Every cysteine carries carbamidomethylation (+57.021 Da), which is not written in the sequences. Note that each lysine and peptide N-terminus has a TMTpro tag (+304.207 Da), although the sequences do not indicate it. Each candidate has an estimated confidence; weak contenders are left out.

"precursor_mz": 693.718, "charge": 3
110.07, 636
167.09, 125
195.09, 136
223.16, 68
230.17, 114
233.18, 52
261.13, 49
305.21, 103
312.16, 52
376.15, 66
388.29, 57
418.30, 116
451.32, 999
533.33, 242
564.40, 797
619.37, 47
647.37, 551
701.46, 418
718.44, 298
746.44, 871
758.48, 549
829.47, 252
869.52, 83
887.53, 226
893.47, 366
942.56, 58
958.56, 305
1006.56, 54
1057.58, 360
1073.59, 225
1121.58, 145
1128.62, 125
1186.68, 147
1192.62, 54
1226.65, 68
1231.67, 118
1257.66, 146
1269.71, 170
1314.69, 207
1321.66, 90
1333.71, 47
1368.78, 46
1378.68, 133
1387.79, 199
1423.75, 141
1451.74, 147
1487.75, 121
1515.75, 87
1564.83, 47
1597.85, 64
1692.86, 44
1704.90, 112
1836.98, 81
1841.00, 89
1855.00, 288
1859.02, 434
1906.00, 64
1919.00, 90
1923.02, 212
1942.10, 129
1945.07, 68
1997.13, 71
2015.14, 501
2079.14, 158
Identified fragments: 451.32 [y1], 564.40 [y2], 701.46 [y3], 758.48 [y4], 887.53 [y5], 958.56 [y6], 1073.59 [y7], 1186.68 [y8], 1333.71 [y9], 418.30 [b1], 533.33 [b2], 647.37 [b3], 746.44 [b4], 893.47 [b5], 1006.56 [b6], 1121.58 [b7], 1192.62 [b8], 1321.66 [b9], 1378.68 [b10], 1515.75 [b11], 869.52 [y5-H2O], 1269.71 [y9-CH4SO], 1368.78 [y10-CH4SO], 1597.85 [y12-CH4SO], 829.47 [b5-CH4SO], 942.56 [b6-CH4SO], 1057.58 [b7-CH4SO], 1128.62 [b8-CH4SO], 1257.66 [b9-CH4SO], 1314.69 [b10-CH4SO], 1451.74 [b11-CH4SO], 1564.83 [b12-CH4SO], 619.37 [a3], 718.44 [a4], 1487.75 [a11], 2079.14 [precursor], 167.09 [int. GH-CO], 195.09 [int. GH], 261.13 [int. M(ox)L], 376.15 [int. M(ox)LD], 110.07 [H immonium], 305.21 [intact tag]
Ranked matches:
1. LDNVM(ox)LDAEGHIK (confidence 0.99)
Calculated monoisotopic mass: 2078.1327 Da | Bond coverage: 12 of 12 | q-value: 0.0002 | From protein: Protein kinase C gamma type (Prkcg, P63319) | Position in protein: 483-495 | Organism: Rattus norvegicus

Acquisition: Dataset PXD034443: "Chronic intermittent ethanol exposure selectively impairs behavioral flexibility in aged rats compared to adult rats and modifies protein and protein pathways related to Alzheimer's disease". The sample comes from Rattus norvegicus. Sample conditions: material: hippocampus; time: young adult (8 weeks old at start); tmt mix: ethanol gavage and water gavage rats; fraction: 24. Digest: trypsin. Tandem mass spectra were obtained on Q Exactive HF.